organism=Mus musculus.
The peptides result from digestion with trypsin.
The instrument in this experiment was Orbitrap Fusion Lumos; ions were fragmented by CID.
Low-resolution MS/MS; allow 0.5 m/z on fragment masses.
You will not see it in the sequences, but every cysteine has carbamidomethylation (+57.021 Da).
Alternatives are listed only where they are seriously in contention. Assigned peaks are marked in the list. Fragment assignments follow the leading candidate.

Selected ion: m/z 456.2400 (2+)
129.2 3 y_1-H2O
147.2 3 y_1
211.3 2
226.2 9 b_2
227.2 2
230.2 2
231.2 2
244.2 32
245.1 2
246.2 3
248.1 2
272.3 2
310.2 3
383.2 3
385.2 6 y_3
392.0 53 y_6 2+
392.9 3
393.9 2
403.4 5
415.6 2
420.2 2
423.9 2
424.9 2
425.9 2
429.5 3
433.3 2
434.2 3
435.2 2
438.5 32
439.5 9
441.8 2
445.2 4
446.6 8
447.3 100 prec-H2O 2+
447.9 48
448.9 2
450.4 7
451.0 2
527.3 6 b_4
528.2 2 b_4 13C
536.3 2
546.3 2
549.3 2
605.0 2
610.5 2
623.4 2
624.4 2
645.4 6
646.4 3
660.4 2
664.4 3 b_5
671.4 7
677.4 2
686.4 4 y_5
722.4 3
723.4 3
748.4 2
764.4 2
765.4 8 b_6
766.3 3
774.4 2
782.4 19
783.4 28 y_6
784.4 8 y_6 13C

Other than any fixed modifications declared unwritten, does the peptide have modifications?
None to report.

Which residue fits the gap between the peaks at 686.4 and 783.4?
The distance between the peaks is 97.0, which fits the residue mass of proline (P), 97.1.

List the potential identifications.
1. KPWDHTK (confidence 98%)